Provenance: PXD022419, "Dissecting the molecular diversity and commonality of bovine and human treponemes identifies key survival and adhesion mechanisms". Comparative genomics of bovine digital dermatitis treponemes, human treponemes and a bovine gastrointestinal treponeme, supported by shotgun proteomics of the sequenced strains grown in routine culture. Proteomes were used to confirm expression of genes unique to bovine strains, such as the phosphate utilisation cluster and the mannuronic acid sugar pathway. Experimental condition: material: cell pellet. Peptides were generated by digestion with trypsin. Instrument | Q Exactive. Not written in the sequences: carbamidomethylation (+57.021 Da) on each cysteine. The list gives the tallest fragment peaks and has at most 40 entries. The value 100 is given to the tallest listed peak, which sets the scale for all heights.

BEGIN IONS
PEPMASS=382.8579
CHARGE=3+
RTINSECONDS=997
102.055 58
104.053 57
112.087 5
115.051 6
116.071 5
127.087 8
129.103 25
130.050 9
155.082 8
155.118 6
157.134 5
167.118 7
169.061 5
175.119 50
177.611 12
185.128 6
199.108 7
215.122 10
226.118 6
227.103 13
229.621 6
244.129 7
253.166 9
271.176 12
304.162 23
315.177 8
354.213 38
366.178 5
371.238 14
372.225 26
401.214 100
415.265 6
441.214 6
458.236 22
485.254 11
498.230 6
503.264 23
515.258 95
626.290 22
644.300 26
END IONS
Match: KAATMEGGPER (near certain)
PTMs: none
Theoretical neutral mass: 1145.5499 Da
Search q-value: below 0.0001
Order taken from the database: K1-A3
Ion assignments: {"175.12": "y1", "304.16": "y2", "401.21": "y3", "458.24": "y4", "229.62": "y4++", "515.26": "y5", "644.30": "y6", "271.18": "b3", "372.23": "b4", "503.26": "b5", "441.21": "y4-NH3", "498.23": "y5-NH3", "626.29": "y6-H2O", "253.17": "b3-H2O", "127.09": "b3-H2O++", "354.21": "b4-H2O", "177.61": "b4-H2O++", "485.25": "b5-H2O", "115.05": "GG internal", "155.08": "GP internal", "199.11": "PE-CO internal", "226.12": "AAT-H2O internal", "227.10": "PE internal", "244.13": "AAT internal", "102.06": "immonium E", "104.05": "immonium M", "112.09": "immonium R-NH3"}